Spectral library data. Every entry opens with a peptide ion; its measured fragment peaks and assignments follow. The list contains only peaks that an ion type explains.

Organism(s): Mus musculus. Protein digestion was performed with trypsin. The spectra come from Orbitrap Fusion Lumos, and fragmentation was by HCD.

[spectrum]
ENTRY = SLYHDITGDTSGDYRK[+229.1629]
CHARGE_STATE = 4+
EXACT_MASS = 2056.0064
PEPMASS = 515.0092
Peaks
136.076,19 "immonium Y"
173.129,67 "a2"
201.124,14 "b2"
230.170,37 "cleaved tag"
253.093,26 "int. HD"
273.135,9 "int. YH-28"
301.130,32 "int. YH"
348.224,100 "y3^2"
376.276,32 "y1"
416.157,32 "int. YHD"
434.248,10 "y5^2"
477.764,29 "y6^2"
501.245,20 "b4"
528.288,48 "y7^2"
529.241,10 "int. LYHD"
585.801,12 "y8^2"
586.302,15 "y8^2 13C"
614.312,33 "y9^2"
614.813,46 "y9^2 13C"
616.272,35 "b5"
664.836,14 "y10^2"
665.337,21 "y10^2 13C"
729.356,11 "b6"
778.891,8 "y12^2"
Reliability: firm